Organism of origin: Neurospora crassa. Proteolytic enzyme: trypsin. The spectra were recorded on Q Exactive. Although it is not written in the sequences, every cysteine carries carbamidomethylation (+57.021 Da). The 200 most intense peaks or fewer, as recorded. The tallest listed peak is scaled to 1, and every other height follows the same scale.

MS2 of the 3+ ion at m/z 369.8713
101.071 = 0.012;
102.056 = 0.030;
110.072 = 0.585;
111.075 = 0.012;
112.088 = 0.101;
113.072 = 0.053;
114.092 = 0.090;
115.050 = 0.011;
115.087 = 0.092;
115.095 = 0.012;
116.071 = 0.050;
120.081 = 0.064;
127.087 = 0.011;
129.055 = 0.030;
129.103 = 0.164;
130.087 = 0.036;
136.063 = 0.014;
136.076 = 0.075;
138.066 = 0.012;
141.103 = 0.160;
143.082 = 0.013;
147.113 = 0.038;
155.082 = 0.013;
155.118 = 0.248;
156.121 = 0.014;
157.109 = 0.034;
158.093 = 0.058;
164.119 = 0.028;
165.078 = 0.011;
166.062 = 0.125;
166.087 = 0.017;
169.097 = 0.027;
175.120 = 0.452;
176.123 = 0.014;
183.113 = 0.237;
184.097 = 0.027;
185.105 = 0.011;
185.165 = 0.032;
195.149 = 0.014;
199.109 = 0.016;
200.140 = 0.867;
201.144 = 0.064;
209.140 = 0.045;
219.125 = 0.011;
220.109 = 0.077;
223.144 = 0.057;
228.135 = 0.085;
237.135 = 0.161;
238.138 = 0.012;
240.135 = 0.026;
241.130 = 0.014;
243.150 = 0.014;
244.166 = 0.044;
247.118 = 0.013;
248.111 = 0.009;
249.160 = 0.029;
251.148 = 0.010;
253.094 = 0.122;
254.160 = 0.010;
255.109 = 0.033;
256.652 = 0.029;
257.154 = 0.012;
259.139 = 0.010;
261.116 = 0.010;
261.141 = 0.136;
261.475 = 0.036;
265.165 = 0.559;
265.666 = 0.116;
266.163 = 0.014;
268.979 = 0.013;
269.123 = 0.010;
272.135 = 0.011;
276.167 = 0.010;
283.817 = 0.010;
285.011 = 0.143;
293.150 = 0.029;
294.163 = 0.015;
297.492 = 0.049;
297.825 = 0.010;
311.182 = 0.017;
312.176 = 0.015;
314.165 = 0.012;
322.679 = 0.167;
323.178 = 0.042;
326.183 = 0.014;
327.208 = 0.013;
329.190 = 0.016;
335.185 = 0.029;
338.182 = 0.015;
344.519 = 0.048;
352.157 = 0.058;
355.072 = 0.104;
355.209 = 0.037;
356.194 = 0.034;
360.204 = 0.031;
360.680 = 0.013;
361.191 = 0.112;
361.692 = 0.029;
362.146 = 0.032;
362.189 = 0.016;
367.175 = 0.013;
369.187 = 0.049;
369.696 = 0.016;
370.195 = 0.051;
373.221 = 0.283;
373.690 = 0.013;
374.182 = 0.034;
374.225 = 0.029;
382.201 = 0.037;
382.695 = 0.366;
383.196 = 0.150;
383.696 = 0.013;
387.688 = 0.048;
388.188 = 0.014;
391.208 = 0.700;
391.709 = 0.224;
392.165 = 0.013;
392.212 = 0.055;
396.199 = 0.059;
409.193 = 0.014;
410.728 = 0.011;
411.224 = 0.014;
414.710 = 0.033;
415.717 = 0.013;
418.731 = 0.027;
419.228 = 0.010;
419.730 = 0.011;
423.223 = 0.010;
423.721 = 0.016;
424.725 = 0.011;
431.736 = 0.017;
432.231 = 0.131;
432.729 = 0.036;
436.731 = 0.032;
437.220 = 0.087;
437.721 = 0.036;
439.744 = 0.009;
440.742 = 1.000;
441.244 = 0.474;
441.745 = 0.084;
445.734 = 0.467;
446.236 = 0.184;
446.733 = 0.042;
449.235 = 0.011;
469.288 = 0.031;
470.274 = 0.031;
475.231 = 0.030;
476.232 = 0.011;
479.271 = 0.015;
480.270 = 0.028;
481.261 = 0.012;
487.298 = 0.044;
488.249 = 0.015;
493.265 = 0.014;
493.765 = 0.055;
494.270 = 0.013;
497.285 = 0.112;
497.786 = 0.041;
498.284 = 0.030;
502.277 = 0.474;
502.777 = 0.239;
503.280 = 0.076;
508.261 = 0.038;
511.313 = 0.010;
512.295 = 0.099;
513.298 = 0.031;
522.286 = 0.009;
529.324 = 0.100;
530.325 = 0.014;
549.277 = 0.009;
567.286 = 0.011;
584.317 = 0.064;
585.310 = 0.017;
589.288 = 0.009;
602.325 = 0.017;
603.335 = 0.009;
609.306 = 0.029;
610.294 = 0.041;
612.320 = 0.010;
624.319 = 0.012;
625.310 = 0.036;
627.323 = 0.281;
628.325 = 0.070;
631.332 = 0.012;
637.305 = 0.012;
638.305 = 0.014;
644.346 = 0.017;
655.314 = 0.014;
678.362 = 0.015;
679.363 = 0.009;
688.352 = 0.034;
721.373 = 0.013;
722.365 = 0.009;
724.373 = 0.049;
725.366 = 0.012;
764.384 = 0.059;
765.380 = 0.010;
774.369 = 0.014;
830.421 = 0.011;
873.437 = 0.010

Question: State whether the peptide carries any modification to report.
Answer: None.

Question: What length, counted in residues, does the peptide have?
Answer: The peptide has 9 residues.

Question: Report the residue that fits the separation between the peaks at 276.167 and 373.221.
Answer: With a residue mass of 97.053, proline (P) matches the gap of 97.054.

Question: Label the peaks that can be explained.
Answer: 110.072 = imm. H | 111.075 = imm. H+i | 112.088 = imm. R-17 | 157.109 = y1-18 | 158.093 = y1-17 | 175.120 = y1 | 176.123 = y1+i | 199.109 = int PT | 200.140 = a2 | 201.144 = a2+i | 209.140 = int VH-28 | 228.135 = b2 | 237.135 = int VH | 238.138 = int VH+i | 253.094 = int HD | 254.160 = int RP | 256.652 = y4-17^2 | 257.154 = y4-17^2+i | 259.139 = y2-17 | 261.141 = y6^3 | 261.475 = y6^3+i | 265.165 = y4^2 | 265.666 = y4^2+i | 272.135 = int DR | 276.167 = y2 | 294.163 = y7^3 | 314.165 = y5-17^2 | 322.679 = y5^2 | 323.178 = y5^2+i | 327.208 = b3 | 355.209 = y3-18 | 356.194 = y3-17 | 369.187 = int DRP | 373.221 = y3 | 374.225 = y3+i | 382.201 = y6-18^2 | 382.695 = y6-17^2 | 383.196 = y6-17^2+i | 383.696 = y6-17^2+2i | 391.208 = y6^2 | 391.709 = y6^2+i | 392.212 = y6^2+2i | 409.193 = int HDR | 431.736 = y7-18^2 | 432.231 = y7-17^2 | 432.729 = y7-17^2+i | 440.742 = y7^2 | 441.244 = y7^2+i | 441.745 = y7^2+2i | 497.285 = y8^2 | 497.786 = y8^2+i | 498.284 = y8^2+2i | 508.261 = int VHDR | 511.313 = y4-18 | 512.295 = y4-17 | 513.298 = y4-17+i | 529.324 = y4 | 530.325 = y4+i | 627.323 = y5-17 | 628.325 = y5-17+i | 644.346 = y5 | 764.384 = y6-17

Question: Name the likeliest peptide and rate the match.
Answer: NIVHDRPTR
Match probability: 0.99